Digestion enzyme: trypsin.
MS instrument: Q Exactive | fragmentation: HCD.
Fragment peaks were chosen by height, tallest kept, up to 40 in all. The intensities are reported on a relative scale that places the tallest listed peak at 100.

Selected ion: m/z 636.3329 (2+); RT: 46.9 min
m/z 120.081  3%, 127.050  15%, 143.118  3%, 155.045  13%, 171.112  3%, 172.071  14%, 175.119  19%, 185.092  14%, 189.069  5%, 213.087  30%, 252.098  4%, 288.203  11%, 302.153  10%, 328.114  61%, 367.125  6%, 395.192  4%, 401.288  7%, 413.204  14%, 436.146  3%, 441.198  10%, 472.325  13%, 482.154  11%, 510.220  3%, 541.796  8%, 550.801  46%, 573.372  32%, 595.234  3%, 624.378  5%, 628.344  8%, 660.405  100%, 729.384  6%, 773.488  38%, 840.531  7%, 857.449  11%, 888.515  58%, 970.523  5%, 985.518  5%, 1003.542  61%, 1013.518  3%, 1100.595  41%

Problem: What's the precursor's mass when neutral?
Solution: Subtract 1.00728 from the m/z and multiply the result by 2: 1270.651 Da.

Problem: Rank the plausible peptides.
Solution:
  GNPDDLSTAILR (prob. 0.99)

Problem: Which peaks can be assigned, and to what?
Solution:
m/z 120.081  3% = unassigned, 127.050  15% = unassigned, 143.118  3% = unassigned, 155.045  13% = b2-NH3+, 171.112  3% = unassigned, 172.071  14% = b2+, 175.119  19% = y1+, 185.092  14% = internal PD-CO, 189.069  5% = unassigned, 213.087  30% = internal PD, 252.098  4% = b3-NH3+, 288.203  11% = y2+, 302.153  10% = unassigned, 328.114  61% = internal PDD, 367.125  6% = b4-NH3+, 395.192  4% = unassigned, 401.288  7% = y3+, 413.204  14% = unassigned, 436.146  3% = unassigned, 441.198  10% = internal PDDL, 472.325  13% = y4+, 482.154  11% = b5-NH3+, 510.220  3% = unassigned, 541.796  8% = y10-H2O++, 550.801  46% = y10++, 573.372  32% = y5+, 595.234  3% = b6-NH3+, 624.378  5% = unassigned, 628.344  8% = unassigned, 660.405  100% = y6+, 729.384  6% = unassigned, 773.488  38% = y7+, 840.531  7% = unassigned, 857.449  11% = unassigned, 888.515  58% = y8+, 970.523  5% = unassigned, 985.518  5% = unassigned, 1003.542  61% = y9+, 1013.518  3% = unassigned, 1100.595  41% = y10+

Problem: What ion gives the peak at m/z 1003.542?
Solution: m/z 1003.542 is labelled y9+, which refers to the last 9 residues (DDLSTAILR), charge 1+.

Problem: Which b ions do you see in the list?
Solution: b2.

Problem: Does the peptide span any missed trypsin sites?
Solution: None present.

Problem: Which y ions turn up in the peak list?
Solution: y1, y2, y3, y4, y5, y6, y7, y8, y9 and y10.